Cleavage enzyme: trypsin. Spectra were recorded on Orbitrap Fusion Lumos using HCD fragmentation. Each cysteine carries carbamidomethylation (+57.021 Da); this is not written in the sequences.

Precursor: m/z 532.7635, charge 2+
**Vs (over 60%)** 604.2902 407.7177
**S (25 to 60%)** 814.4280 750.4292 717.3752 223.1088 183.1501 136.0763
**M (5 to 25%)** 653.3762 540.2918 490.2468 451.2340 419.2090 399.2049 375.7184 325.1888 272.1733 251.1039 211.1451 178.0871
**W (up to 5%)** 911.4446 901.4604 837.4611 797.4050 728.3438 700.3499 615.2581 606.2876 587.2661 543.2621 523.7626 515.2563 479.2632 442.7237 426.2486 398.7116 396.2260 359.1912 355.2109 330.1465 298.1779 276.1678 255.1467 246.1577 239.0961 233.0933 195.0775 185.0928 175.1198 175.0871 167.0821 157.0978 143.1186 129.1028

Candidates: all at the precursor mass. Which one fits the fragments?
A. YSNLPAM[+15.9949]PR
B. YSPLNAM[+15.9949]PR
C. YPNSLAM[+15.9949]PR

B.

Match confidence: 99%
Annotated peaks: immonium Y 136.0763, int. SP-CO 157.0978, int. SP-H2O 167.0821, y(1) 175.1198, int. PL-CO 183.1501, int. SP 185.0928, int. PL 211.1451, a(2) 223.1088, b(2)-H2O 233.0933, b(2) 251.1039, y(2)-NH3 255.1467, y(2) 272.1733, int. SPL 298.1779, int. PLN 325.1888, b(3)-H2O 330.1465, y(3)-CH4SO 355.2109, y(6)++ 359.1912, y(7)-CH4SO++ 375.7184, int. PLNA 396.2260, y(7)-NH3++ 399.2049, y(7)++ 407.7177, y(3) 419.2090, y(4)-CH4SO 426.2486, y(8)-NH3++ 442.7237, y(8)++ 451.2340, y(4) 490.2468, precursor-H2O++ 523.7626, y(5)-CH4SO 540.2918, int. PLNAM[+15.9949] 543.2621, y(5)-NH3 587.2661, y(5) 604.2902, y(6)-CH4SO 653.3762, y(6)-NH3 700.3499, y(6) 717.3752, y(7)-CH4SO 750.4292, y(7)-NH3 797.4050, y(7) 814.4280, y(8)-CH4SO 837.4611, y(8) 901.4604